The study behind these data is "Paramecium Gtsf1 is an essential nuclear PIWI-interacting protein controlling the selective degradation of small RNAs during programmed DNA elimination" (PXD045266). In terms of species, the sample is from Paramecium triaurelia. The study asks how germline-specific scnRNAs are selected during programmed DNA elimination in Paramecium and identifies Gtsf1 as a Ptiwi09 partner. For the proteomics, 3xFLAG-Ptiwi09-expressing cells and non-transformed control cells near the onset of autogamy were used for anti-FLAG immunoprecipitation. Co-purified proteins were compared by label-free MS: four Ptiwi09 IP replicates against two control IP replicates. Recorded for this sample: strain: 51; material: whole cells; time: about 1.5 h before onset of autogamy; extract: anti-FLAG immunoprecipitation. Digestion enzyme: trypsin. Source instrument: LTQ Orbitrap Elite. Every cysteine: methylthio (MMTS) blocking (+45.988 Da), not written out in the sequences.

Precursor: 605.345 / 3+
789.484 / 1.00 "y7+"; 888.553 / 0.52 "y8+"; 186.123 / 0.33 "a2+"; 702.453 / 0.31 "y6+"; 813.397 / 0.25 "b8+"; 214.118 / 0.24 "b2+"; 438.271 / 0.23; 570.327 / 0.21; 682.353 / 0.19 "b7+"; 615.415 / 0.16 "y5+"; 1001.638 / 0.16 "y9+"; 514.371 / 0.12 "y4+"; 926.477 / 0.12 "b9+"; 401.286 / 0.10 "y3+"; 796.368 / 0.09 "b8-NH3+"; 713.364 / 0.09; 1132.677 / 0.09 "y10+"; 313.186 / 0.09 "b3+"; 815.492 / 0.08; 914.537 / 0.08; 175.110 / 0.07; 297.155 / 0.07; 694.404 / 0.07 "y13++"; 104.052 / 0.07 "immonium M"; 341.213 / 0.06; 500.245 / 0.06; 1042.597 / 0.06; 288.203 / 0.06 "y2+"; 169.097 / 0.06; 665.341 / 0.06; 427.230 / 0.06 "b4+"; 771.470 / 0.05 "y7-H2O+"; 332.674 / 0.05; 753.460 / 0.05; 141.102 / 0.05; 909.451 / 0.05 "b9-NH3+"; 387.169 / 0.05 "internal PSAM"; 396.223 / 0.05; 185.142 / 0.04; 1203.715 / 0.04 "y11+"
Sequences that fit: {"NVVNPSAMLVSSTLLLR": "99%"}
Modifications: none | Calculated monoisotopic mass: 1813.0132 Da | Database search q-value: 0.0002 | Neutral mass: 1813.013 Da
Likely also present: APQVYTIPPPK, charge 2, m/z 605.85; its peaks: b2+ 169.097, b3+ 297.155, b4+ 396.223, y4+ 438.271, y8+ 914.537, y9+ 1042.597